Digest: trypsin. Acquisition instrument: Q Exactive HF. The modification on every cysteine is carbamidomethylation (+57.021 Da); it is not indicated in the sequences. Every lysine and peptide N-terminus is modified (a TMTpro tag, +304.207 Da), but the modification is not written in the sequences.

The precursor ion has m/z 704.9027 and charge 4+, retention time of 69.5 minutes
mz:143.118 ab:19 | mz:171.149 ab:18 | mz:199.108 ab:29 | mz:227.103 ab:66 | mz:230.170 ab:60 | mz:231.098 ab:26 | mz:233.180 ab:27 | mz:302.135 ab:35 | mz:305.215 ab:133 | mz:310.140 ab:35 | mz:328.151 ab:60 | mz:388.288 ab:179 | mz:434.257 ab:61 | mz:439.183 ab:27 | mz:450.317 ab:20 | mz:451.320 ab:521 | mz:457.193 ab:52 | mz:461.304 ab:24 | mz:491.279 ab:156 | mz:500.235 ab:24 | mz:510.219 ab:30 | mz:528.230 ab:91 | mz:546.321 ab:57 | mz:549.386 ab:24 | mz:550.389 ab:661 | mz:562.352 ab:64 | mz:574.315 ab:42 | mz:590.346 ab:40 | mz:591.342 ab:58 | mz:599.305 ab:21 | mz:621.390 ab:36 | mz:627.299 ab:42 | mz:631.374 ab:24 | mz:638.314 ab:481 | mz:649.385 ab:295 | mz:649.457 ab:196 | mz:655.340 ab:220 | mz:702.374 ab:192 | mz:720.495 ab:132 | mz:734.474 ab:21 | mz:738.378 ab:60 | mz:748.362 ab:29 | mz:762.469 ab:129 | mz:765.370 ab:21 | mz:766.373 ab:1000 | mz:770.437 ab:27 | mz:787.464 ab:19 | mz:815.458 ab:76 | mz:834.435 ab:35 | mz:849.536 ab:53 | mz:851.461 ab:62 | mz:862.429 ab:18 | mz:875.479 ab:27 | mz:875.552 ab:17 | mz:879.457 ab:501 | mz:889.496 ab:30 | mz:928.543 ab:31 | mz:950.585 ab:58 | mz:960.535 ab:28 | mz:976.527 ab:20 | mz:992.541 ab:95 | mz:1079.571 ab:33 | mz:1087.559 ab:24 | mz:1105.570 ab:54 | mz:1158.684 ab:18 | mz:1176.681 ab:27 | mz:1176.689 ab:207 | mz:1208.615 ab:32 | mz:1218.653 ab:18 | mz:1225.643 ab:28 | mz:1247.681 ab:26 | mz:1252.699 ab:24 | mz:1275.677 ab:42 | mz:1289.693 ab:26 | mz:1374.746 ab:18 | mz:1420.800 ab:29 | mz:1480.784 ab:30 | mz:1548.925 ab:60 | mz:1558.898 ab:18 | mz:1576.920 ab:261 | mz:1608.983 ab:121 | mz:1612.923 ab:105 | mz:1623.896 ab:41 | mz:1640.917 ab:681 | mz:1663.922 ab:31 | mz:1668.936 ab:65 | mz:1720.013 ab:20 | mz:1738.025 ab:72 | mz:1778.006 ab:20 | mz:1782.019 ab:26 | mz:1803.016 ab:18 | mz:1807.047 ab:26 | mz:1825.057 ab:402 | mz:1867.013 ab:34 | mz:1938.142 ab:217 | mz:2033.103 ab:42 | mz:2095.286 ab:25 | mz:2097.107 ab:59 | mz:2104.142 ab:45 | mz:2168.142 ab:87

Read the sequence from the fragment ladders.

Since the precursor at m/z 704.9027 has charge 4+, its neutral mass is 2815.582 Da.

The y series is read from the C-terminus and starts from water plus a proton (19.018):
y1 451.320: +432.302 = K(+304.21)
y2 550.389: +99.069 = V
y3 649.457: +99.068 = V
y4 720.495: +71.038 = A
y5 849.536: +129.041 = E
y6 950.585: +101.049 = T
y8 1176.681: +226.096 = a gap that could be E + P
y9 1608.983: +432.302 = K(+304.21)
y10 1738.025: +129.042 = E
y11 1825.057: +87.032 = S
y12 1938.142: +113.085 = L/I
From: last y ion; to: whole peptide (MH+); difference: 878.45 = a stretch that the mass alone does not identify

b-ion series, N-terminus onward, starting at 1.007 (a proton):
b1 434.257: +433.250 = E with the terminal +304.21
b2 491.279: +57.022 = G
b3 638.314: +147.035 = M(+15.99)
b4 766.373: +128.059 = Q
b5 879.457: +113.084 = L/I
b6 992.541: +113.084 = L/I
b7 1079.571: +87.030 = S
b8 1208.615: +129.044 = E
b9 1640.917: +432.302 = K(+304.21)
b11 1867.013: +226.096 = a gap that could be E + P
b13 2097.107: +230.094 = a gap that could be E + T, or M + V
b14 2168.142: +71.035 = A
Last b -> MH+ - H2O (whole peptide): 630.44 = a stretch that the mass alone does not identify

What the steps support is EGM[Oxidation]QLLSEK[226.096 Da]TEAVVK; they leave the rest open. Any L could be I.

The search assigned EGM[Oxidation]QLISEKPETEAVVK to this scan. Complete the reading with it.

PE accounts for the 226.096 gap (calc. 226.095).
Its calculated mass is 2815.582 Da, and the precursor gives 2815.582.

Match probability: 99%
Annotated peaks: 199.108 [int PE-CO], 227.103 [int PE], 231.098 [int ET], 302.135 [int TEA], 305.215 [whole tag], 310.140 [int PET-H2O], 328.151 [int PET], 434.257 [b(1)], 451.320 [y(1)], 457.193 [int PETE], 491.279 [b(2)], 528.230 [int PETEA], 550.389 [y(2)], 562.352 [int EK], 574.315 [b(3)-CH4SO], 627.299 [int PETEAV], 631.374 [int SEK-H2O], 638.314 [b(3)], 649.385 [int SEK], 649.457 [y(3)], 702.374 [b(4)-CH4SO], 720.495 [y(4)], 738.378 [a(4)], 748.362 [b(4)-H2O], 762.469 [int ISEK], 766.373 [b(4)], 815.458 [b(5)-CH4SO], 849.536 [y(5)], 851.461 [a(5)], 862.429 [b(5)-NH3], 879.457 [b(5)], 928.543 [b(6)-CH4SO], 950.585 [y(6)], 992.541 [b(6)], 1079.571 [b(7)], 1176.681 [y(8)], 1208.615 [b(8)], 1576.920 [b(9)-CH4SO], 1608.983 [y(9)], 1612.923 [a(9)], 1623.896 [b(9)-NH3], 1640.917 [b(9)], 1720.013 [y(10)-H2O], 1738.025 [y(10)], 1803.016 [b(11)-CH4SO], 1807.047 [y(11)-H2O], 1825.057 [y(11)], 1867.013 [b(11)], 1938.142 [y(12)], 2033.103 [b(13)-CH4SO], 2097.107 [b(13)], 2104.142 [b(14)-CH4SO], 2168.142 [b(14)]